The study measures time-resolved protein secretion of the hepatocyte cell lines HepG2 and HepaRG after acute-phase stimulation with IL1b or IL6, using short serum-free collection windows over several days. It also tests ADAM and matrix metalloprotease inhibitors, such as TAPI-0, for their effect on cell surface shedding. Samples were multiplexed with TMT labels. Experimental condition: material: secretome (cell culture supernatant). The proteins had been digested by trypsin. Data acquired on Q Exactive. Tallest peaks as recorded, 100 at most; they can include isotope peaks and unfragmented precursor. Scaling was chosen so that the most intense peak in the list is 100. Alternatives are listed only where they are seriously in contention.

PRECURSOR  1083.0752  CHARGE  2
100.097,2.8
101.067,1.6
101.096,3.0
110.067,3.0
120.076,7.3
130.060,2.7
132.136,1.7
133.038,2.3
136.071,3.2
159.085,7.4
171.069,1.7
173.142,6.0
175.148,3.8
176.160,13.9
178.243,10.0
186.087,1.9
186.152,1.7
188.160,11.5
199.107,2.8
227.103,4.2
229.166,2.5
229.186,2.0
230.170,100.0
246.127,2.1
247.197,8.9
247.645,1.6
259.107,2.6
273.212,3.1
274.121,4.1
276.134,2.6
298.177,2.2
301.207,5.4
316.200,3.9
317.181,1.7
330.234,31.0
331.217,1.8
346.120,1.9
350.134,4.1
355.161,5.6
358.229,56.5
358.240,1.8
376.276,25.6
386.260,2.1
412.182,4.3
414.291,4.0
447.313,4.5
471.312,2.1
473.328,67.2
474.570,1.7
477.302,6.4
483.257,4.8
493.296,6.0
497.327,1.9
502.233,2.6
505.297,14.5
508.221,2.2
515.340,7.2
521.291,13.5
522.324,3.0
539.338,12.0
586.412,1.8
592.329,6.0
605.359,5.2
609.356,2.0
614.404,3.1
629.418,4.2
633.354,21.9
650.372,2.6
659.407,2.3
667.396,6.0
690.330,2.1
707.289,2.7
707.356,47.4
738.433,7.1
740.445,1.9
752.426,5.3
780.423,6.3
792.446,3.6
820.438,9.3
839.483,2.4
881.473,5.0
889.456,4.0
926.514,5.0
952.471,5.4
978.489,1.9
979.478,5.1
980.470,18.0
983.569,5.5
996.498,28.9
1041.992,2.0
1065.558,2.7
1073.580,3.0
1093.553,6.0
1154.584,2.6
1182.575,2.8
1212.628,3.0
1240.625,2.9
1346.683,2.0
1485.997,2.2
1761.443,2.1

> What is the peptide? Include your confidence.
[+229.1629]-QFQFTDWPEQGVPK[+229.1629]
Assignment confidence: 99%

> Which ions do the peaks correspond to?
230.170 tag ion; 473.328 y2; 358.229 b1; 330.234 a1; 996.498 b6; 376.276 y1; 633.354 b3; 505.297 b2; 477.302 a2; 780.423 b4; 355.161 internal-PEQ; 983.569 y7; 752.426 a4; 605.359 a3; 979.478 b6-NH3; 881.473 b5; 412.182 internal-PEQG; 629.418 y4; 1182.575 b7; 1154.584 a7; 978.489 b6-H2O; 740.445 y5-NH3

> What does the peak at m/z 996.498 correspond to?
The peak at m/z 996.498 comes from b6, that is, the first 6 residues (QFQFTD), charge 1+.

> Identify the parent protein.
Receptor-type tyrosine-protein phosphatase S (PTPRS, Q13332), residues 1838 to 1851 (other genes whose proteins hold it: 2).